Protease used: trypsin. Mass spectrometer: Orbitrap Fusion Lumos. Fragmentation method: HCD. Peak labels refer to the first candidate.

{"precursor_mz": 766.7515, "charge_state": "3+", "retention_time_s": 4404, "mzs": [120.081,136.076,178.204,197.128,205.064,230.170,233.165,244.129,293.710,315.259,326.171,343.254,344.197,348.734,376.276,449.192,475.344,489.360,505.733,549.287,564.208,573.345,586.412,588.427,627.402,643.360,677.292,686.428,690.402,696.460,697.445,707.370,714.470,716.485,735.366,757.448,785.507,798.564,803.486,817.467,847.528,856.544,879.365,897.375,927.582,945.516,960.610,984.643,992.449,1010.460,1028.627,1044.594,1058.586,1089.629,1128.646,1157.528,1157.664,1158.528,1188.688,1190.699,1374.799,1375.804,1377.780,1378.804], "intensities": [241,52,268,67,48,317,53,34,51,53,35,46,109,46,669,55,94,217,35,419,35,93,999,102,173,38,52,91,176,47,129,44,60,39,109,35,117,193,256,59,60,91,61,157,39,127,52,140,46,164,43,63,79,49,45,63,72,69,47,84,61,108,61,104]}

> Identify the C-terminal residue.
K, that is, lysine.

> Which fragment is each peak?
376.276 y(1) +K[TMT6plex]
489.360 y(2) +L
586.412 y(3) +P
293.710 y(3)^2
714.470 y(4) +Q
785.507 y(5) +A
856.544 y(6) +A
927.582 y(7) +A
1028.627 y(8) +T
205.064 b(2) +M[Oxidation]G
564.208 b(7)
677.292 b(8) +L
897.375 b(10) +YG
1010.460 b(11) +L
1157.528 b(12) +F
696.460 y(4)-H2O
697.445 y(4)-NH3
879.365 b(10)-H2O
992.449 b(11)-H2O
244.129 internal TAA
120.081 imm. F
136.076 imm. Y
230.170 cleaved tag
1158.528 b(12) isotope

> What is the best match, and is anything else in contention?
M[Oxidation]GGSSGALYGLFLTAAAQPLK[TMT6plex], 99%

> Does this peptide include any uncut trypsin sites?
Count: 0.

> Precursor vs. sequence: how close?
The deviation from the calculated m/z of 766.7504 is +1.5 ppm.

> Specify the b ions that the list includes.
b2, b7, b8, b10, b11 and b12.

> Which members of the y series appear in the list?
y1, y2, y3, y4, y5, y6, y7 and y8.